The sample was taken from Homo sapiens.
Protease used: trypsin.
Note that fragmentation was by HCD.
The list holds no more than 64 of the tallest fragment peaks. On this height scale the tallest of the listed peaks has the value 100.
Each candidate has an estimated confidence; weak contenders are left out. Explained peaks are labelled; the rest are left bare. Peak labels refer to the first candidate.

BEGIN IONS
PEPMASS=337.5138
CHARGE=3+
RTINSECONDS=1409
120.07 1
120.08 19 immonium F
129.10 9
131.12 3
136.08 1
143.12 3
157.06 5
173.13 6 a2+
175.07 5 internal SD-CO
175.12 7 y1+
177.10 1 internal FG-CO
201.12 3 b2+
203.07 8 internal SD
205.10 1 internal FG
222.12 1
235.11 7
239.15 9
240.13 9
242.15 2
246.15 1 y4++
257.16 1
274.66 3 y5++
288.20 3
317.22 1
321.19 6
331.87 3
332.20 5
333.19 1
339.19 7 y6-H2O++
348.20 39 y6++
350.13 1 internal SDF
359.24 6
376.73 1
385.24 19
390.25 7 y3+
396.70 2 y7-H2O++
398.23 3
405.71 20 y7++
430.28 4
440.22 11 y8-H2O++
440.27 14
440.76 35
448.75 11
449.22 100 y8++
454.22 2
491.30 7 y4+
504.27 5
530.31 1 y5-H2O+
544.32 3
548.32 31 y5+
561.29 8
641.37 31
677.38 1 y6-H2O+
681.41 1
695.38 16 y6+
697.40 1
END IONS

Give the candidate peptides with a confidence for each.
ISDFGTSKR
Assignment confidence: very strong, 99%
Close rivals: none

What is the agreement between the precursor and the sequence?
+0.3 ppm, based on a calculated m/z of 337.5137.

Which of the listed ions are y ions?
y1, y3, y4, y5, y6, y7 and y8.

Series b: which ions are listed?
b2.

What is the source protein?
Mitogen-activated protein kinase kinase kinase 15 (MAP3K15, Q6ZN16), residues 790 to 798 (not unique: other genes encoding it, 2).